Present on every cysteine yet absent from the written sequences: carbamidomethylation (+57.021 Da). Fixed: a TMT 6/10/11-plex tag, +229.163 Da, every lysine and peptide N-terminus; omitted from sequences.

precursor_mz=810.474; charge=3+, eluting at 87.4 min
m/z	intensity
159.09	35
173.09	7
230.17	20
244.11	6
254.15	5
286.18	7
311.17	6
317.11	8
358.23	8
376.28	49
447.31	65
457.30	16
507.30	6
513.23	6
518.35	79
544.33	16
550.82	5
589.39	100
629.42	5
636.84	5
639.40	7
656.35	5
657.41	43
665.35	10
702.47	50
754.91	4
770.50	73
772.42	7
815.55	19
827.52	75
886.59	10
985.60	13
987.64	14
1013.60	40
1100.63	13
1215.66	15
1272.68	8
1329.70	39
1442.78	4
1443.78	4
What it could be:
  QVSLLGWSDGGITALIAAAK 99%
Calculated monoisotopic mass: 2428.4095 Da | Bonds covered: 19 of 19 | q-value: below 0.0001 | Protein match: Serine hydrolase BPHL (Bphl, Q8R164) | Protein positions: 132-151 | Precursor neutral mass: 2428.400 Da
Peak assignments: imm(W) (159.09); internal TA (173.09); whole tag (230.17); internal GW (244.11); internal ITA (286.18); internal SDGG (317.11); b1 (358.23); y1 (376.28); y2 (447.31); b2 (457.30); y3 (518.35); b3 (544.33); y4 (589.39); a4 (629.42); b4-H2O (639.40); b4 (657.41); y5 (702.47); b5 (770.50); y6 (815.55); b6 (827.52); y7 (886.59); a7 (985.60); y8 (987.64); b7 (1013.60); b8 (1100.63); b9 (1215.66); b10 (1272.68); b11 (1329.70); b12 (1442.78); b12 M+1 (1443.78)

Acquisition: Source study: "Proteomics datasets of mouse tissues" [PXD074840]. This sample is of Mus musculus origin. Tissue-resolved proteome and N-glycoproteome atlas of adult male and female C57BL/6N mice across many tissues. Each tissue was analysed as a TMT 11-plex set of five males and five females plus a pooled reference. Recorded for this sample: strain: C57BL/6N; sex: male and female mixed in TMT set. Digestion of the proteins employed trypsin. Measured on Orbitrap Exploris 240 (HCD).